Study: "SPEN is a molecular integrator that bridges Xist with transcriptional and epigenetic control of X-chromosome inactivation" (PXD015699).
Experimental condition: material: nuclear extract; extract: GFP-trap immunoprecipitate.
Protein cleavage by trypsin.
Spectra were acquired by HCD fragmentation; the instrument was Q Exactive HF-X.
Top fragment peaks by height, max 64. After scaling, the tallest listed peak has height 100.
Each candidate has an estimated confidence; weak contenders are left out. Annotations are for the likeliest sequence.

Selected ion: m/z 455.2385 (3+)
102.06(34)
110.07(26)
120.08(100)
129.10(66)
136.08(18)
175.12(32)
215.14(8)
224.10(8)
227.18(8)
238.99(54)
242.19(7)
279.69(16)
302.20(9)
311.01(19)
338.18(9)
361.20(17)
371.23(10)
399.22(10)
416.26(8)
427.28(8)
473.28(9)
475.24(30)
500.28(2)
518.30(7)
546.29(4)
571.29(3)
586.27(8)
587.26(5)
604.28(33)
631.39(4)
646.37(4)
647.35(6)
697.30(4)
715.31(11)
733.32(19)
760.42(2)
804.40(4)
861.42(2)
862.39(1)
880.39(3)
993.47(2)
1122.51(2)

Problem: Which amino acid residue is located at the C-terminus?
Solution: R = arginine.

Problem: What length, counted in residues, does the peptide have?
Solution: Its length is 10 residues.

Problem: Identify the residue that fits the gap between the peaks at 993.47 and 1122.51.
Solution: Gap: 129.04 | Match: glutamate (E) | Residue mass: 129.04

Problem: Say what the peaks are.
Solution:
imm E: 102.06
imm F: 120.08
y1: 175.12
b2: 242.19
y2: 361.20
b3: 371.23
y3: 475.24
int(KELF): 518.30
y4-H2O: 586.27
y4-NH3: 587.26
y4: 604.28
b5: 631.39
y5-H2O: 715.31
y5: 733.32
b6: 760.42
y6-H2O: 862.39
y6: 880.39
y7: 993.47
y8: 1122.51

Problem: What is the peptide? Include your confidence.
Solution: LKELFEENWR
Match confidence: 99%